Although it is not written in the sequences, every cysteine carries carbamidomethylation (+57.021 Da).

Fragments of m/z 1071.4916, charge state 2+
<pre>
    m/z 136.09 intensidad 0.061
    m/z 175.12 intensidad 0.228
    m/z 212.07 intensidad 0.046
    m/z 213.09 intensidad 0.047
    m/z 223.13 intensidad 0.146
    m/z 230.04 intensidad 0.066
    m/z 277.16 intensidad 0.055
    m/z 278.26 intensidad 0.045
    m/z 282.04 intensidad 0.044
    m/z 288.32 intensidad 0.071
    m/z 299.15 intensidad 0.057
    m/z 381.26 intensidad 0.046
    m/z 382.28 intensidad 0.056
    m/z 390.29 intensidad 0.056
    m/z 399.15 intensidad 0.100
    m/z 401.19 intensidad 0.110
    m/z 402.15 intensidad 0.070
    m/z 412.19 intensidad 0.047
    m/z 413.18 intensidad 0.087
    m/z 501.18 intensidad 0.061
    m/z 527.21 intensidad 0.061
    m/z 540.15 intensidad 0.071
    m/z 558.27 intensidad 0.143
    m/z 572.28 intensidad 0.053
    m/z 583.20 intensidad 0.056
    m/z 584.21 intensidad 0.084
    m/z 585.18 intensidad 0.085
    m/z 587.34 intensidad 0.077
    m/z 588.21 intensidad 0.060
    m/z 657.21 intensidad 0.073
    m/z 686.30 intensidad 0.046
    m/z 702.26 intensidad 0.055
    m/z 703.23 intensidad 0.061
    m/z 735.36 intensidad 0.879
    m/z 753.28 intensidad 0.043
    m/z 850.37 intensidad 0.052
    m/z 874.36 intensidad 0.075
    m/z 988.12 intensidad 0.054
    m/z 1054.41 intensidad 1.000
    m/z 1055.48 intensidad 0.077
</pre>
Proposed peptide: QTSLNGFYQDNGDDADLLR
Conf.: good, 90%
Mods: none | Chemical formula: C90H136N26O35 | Calculated monoisotopic mass: 2140.9661 Da | Precursor mass error: +1.2 ppm | Matched intensity: 27% | Cleavages seen: 7 of 18 | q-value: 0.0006 | Neutral mass: 2140.969 Da | Order taken from the database: Q1-T2, S3-N11, G12-D13, A15-D16
Annotation: y1 = 175.12, y3 = 401.19, b4-17 = 413.18, b6-17 = 584.21, y5 = 587.34, y8 = 874.36, y2 = 288.32, b2 = 230.04, imm(Y) = 136.09, b5-17 = 527.21, b3-18 = 299.15, b6-18 = 583.20, y6 = 702.26, b2-17 = 213.09, b4-18 = 412.19, b2-18 = 212.07

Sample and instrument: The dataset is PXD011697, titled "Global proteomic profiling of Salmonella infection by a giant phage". Organism: Salmonella phage SPN3US. The study asks whether mass spectrometry can characterise the proteome of the giant Salmonella phage SPN3US during liquid infection of Salmonella Typhimurium. Cultures were infected with phage or mock-infected with buffer and sampled at several time points after infection. Whole-cell proteins were separated by SDS-PAGE and each lane was cut into slices for LC-MS/MS. Sample details: material: cells; medium: M9CA medium with glucose. The sample was digested using trypsin. Note that the instrument was Orbitrap Fusion Lumos. The fragment scans are low resolution (about ±0.5 m/z).